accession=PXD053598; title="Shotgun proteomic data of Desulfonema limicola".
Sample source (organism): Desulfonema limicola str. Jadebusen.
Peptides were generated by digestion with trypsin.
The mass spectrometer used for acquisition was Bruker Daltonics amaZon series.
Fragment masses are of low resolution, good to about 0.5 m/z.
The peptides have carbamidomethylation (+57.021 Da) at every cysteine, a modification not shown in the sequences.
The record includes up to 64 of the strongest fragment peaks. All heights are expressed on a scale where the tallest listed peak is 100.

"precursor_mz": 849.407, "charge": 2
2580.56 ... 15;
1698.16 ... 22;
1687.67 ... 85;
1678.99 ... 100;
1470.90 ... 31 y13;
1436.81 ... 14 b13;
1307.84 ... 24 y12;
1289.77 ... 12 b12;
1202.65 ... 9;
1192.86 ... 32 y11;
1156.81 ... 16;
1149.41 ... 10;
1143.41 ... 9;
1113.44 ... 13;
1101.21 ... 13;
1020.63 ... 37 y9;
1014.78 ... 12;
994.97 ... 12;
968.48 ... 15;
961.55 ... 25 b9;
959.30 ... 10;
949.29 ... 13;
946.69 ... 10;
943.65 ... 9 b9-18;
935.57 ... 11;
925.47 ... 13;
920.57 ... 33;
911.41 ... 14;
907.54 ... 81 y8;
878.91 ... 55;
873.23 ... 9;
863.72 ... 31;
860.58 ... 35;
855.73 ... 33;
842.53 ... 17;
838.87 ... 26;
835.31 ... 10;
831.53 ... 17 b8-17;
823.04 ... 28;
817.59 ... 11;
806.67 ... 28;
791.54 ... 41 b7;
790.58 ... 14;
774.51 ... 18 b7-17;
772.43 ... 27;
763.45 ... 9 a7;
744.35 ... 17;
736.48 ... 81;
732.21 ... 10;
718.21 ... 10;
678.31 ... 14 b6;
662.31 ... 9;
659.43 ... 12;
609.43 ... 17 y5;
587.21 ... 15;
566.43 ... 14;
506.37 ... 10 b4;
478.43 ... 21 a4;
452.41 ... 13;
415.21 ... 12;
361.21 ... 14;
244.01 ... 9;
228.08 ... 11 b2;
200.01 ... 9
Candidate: NIYDGDIGIQEAFDK
Assignment confidence: very high
Formula: C75H112N18O27 | Calculated mass: 1696.7944 Da | Bonds covered: 9 of 14 | Source protein: Phosphatidylserine decarboxylase (dnl_01890, A0A975GEC8) | Position in protein: 24-38 | Taxon: Desulfonema limicola | Residues the ladder does not order: N1-I2, G5-D6, G8-I9, E11-A12, D14-K15